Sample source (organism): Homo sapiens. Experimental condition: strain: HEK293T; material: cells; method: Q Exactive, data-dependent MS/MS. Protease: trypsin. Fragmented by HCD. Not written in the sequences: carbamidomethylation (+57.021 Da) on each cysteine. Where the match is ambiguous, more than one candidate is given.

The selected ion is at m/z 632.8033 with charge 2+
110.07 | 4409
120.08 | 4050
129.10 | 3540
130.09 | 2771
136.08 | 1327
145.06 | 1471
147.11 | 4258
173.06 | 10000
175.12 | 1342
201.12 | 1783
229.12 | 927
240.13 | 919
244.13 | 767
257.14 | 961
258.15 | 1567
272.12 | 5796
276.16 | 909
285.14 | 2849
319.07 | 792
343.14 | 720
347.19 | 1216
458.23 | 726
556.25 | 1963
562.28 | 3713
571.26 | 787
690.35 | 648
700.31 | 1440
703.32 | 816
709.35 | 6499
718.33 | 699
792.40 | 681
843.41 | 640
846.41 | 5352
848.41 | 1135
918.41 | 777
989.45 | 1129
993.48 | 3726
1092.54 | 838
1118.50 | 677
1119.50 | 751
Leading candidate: (+43.01)-EVFHFSQAEK (confidence 99%)
Intensity explained: 81%
Protein: E3 ubiquitin-protein transferase MAEA (MAEA, Q7L5Y9)
Position in protein: 383-392
Species: Homo sapiens
Marked peaks:
147.11: y1
276.16: y2
347.19: y3
562.28: y5
709.35: y6
846.41: y7
993.48: y8
173.06: b1
272.12: b2
556.25: b4
703.32: b5
918.41: b7
989.45: b8
129.10: y1-H2O
130.09: y1-NH3
258.15: y2-H2O
458.23: y4-NH3
145.06: a1
244.13: a2
257.14: internal-FH-CO
285.14: internal-FH
110.07: immonium H
120.08: immonium F